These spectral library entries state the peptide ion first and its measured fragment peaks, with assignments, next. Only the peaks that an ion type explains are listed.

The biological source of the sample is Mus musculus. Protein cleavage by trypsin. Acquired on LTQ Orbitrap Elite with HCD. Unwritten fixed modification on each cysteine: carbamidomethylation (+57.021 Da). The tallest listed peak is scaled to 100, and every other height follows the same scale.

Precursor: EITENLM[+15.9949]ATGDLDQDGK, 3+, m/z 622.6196
129.102;54 [y1-H2O]
130.086;18 [y1-NH3]
147.113;33 [y1]
204.133;37 [y2]
215.139;100 [a2]
225.123;22 [b2-H2O]
319.161;28 [y3]
326.173;30 [b3-H2O]
430.193;29 [y4-NH3]
473.221;30 [b4]
562.243;42 [y5]
569.259;21 [b5-H2O]
675.335;58 [y6]
682.336;33 [b6-H2O]
790.353;32 [y7]
847.375;69 [b7]
1019.457;40 [b9]
Conf.: firm, 99%

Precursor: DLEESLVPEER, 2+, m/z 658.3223
158.092;5 [y1-NH3]
175.118;35 [y1]
201.123;90 [a2]
215.137;5 [internal LE-CO]
229.117;41 [b2]
241.082;7 [internal EE-H2O]
243.134;8 [internal LE]
259.091;11 [internal EE]
304.162;22 [y2]
358.161;14 [b3]
512.244;5 [y4-H2O]
513.230;11 [y4-NH3]
530.256;100 [y4]
556.227;5 [b5-H2O]
629.325;35 [y5]
829.440;51 [y7]
940.471;7 [y8-H2O]
941.463;5 [y8-NH3]
958.485;34 [y8]
1069.520;5 [y9-H2O]
1087.524;18 [y9]
Conf.: firm, 99%